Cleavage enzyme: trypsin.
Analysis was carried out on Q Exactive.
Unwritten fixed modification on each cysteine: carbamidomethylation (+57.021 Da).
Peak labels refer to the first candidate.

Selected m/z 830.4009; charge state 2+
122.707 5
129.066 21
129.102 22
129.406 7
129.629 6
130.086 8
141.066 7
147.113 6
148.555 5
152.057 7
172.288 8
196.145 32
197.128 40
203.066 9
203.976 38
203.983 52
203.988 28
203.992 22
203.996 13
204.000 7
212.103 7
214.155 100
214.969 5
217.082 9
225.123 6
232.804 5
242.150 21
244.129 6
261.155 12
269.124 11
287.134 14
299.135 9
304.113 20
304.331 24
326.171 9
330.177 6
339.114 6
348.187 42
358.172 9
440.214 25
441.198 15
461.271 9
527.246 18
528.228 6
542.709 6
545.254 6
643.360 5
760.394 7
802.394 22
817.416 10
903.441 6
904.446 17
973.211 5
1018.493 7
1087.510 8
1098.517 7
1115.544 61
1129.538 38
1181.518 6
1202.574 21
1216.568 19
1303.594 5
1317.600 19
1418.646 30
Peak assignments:
147.113 y(1)
261.155 y(2)
348.187 y(3)
461.271 y(4)
760.394 y(7)
817.416 y(8)
904.446 y(9)
1018.493 y(10)
1115.544 y(11)
1202.574 y(12)
1317.600 y(13)
1418.646 y(14)
242.150 b(2)
545.254 b(5)
129.102 y(1)-H2O
130.086 y(1)-NH3
244.129 y(2)-NH3
330.177 y(3)-H2O
1098.517 y(11)-NH3
225.123 b(2)-NH3
326.171 b(3)-NH3
440.214 b(4)-H2O
441.198 b(4)-NH3
527.246 b(5)-H2O
528.228 b(5)-NH3
1181.518 b(12)-H2O
214.155 a(2)
203.066 DS internal
212.103 PN internal
217.082 TD internal
299.135 SPN internal
304.113 TDS internal
Sequences that fit:
1. QITDSPNSGGNQLSNK [high, 99%]
Formula: C66H110N22O28
Calculated monoisotopic mass: 1658.7860 Da
Error: +0.8 ppm
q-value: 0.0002
Neutral mass: 1658.787 Da
Order not fixed by the main ion series: Q1-I2, G10-Q12